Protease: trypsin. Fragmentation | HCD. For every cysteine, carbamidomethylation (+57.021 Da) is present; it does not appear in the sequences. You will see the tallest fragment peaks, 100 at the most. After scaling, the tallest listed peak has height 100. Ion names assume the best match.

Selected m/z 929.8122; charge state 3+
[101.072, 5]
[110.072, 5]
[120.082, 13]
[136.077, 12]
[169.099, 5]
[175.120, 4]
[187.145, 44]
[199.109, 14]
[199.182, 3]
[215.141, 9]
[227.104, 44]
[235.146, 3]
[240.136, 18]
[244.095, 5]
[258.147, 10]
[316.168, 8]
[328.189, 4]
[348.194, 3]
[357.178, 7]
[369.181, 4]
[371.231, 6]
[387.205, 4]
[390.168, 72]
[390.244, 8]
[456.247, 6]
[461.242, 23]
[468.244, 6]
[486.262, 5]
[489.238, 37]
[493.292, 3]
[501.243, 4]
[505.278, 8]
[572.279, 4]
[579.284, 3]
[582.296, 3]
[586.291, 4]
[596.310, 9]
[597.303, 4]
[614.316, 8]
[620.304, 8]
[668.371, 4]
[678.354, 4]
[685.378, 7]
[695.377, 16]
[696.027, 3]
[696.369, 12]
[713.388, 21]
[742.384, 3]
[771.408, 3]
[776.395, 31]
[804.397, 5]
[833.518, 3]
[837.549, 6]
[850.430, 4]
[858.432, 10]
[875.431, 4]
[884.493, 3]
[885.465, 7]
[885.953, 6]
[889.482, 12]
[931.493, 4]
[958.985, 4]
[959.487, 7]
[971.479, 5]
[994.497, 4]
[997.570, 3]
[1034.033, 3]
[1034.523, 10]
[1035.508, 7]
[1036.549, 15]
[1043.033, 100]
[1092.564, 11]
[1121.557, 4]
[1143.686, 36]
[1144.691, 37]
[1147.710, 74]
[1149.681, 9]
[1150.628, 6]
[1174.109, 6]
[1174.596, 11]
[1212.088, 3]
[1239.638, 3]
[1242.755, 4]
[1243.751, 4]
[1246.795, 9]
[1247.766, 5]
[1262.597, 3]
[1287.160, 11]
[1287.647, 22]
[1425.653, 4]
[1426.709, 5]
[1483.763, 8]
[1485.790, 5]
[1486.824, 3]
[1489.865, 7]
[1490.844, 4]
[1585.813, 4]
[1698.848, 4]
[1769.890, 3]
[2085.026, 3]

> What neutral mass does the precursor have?
It is 2786.415 Da, since (m/z − 1.00728) × 3 gives that value.

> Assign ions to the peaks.
y1 +R (175.120); y3 +KS (390.244); y4 +D (505.278); y5 +D (620.304); y7 +GV (776.395); y8 +I (889.482); y9 +F (1036.549); y14 (1483.763); y14++ (742.384); y16 +NT (1698.848); y17 +A (1769.890); y18++ +F (958.985); y19++ +A (994.497); y20++ +P (1043.033); y21++ +V (1092.564); y22++ +Y (1174.109); y24++ +PE (1287.160); y24+++ (858.432); b2 +TI (215.141); y20-H2O++ (1034.033); y20-NH3++ (1034.523); b5-H2O (586.291); b12-NH3 (1287.647); a2 (187.145); PAF internal (316.168); PAFA internal (387.205); PEY internal (390.168); PEYV internal (489.238); imm(F) (120.082); imm(Y) (136.077); y18++ isotope (959.487)

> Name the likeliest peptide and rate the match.
TIPEYVPAFANTGGGYLFIGVDDKSR
ID confidence: confident